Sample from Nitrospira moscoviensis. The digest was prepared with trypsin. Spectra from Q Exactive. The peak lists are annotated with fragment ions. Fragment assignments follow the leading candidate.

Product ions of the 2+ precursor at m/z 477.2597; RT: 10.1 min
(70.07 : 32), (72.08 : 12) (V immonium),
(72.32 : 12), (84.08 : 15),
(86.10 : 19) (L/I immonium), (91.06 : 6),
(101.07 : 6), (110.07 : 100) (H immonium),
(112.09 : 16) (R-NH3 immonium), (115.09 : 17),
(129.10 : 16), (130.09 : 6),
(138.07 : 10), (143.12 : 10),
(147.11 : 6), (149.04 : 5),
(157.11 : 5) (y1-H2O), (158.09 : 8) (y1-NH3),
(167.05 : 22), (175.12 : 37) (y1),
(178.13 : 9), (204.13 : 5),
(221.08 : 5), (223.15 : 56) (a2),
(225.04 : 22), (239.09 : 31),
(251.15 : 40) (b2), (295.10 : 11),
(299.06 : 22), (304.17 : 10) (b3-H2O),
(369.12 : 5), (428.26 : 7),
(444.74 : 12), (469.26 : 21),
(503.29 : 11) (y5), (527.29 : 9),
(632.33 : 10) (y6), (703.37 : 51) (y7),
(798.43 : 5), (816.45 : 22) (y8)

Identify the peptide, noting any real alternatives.
HLAESVAAR (confident)

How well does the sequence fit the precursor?
Referenced to the computed m/z of 477.2618, the error is -4.4 ppm.

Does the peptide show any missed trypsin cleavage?
None present.

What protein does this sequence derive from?
DUF507 domain-containing protein (NITMOv2_1454, A0A0K2GA85), residues 10 to 18.